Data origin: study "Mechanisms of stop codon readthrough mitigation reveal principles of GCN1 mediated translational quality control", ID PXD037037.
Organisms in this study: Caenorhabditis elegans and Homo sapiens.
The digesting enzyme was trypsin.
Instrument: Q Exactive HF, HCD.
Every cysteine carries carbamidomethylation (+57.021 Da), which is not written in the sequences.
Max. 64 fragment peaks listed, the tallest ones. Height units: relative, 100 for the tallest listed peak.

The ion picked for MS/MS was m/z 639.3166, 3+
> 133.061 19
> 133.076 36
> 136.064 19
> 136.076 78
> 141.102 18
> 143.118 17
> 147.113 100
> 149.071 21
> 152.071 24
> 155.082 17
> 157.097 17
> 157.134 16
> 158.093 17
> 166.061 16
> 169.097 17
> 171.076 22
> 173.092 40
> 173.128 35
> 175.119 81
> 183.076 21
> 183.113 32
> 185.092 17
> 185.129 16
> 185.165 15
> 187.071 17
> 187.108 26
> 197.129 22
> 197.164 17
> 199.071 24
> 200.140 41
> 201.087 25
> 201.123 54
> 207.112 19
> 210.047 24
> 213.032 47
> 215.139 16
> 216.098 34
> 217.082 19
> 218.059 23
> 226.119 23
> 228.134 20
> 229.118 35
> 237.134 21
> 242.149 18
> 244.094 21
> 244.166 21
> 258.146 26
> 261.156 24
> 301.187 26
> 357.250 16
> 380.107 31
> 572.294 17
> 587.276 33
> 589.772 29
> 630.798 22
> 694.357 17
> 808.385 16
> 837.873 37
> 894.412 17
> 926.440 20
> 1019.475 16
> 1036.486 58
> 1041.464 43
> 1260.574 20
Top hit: KLEADVSHGGNNFSVGER
Certainty: very likely, 90%
Mods: none
Molecular formula: C80H126N26O29
Monoisotopic mass: 1914.9184 Da
Explained intensity: 18%
Backbone bonds with an ion: 8 of 17
Source protein: Multidrug resistance-associated protein 5 (mrp-5, G5EE72)
Precursor neutral mass: 1914.928 Da
Ion assignments:
| m/z | ion |
|---|---|
| 158.093 | y_1-NH3 |
| 175.119 | y_1 |
| 587.276 | y_11++ |
| 630.798 | y_12++ |
| 694.357 | y_6 |
| 808.385 | y_7 |
| 837.873 | y_16++ |
| 894.412 | y_17++ |
| 1036.486 | y_10 |
| 1260.574 | y_12 |